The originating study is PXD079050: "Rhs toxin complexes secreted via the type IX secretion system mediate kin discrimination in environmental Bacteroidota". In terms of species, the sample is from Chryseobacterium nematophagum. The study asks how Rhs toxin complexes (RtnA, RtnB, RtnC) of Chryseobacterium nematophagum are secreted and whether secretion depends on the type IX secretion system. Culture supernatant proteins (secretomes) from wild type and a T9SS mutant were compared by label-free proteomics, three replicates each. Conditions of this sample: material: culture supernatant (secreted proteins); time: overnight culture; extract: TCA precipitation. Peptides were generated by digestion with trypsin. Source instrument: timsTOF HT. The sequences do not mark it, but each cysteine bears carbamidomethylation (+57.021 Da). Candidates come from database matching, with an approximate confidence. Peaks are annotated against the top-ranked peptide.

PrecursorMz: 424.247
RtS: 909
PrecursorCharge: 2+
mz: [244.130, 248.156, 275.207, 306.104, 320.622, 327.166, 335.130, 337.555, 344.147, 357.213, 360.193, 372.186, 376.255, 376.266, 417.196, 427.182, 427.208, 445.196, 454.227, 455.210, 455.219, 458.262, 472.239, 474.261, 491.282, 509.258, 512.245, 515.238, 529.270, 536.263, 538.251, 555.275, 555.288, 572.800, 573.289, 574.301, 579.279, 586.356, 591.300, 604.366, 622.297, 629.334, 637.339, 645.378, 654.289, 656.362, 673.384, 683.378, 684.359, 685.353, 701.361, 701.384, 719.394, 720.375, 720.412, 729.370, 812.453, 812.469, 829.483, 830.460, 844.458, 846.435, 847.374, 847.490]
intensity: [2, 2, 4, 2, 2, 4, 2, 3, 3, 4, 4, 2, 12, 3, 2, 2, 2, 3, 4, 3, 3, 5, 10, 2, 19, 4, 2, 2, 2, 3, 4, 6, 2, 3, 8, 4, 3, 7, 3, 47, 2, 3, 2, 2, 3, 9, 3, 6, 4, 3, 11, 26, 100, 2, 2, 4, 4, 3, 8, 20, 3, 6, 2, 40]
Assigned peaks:
  604.37 y5+
  847.49 p+
  701.38 b6+
  491.28 y4+
  376.26 y3+
  472.24 b4+
  573.29 b5+
  586.36 y5-H2O+
  683.38 b6-H2O+
  555.28 b5-H2O+
  458.26 int KIDT
  357.21 b3+
  454.23 b4-H2O+
  684.36 b6-NH3+
  275.21 y2+
  455.21 b4-NH3+
  673.38 a6+
  474.26 y4-NH3+
  244.13 b2+
First choice: DKIDTKK
P(correct): 0.98
Modified residues: none | Elemental formula: C36H66N10O13 | Calculated mass: 846.4811 Da | Share of listed intensity explained: 45%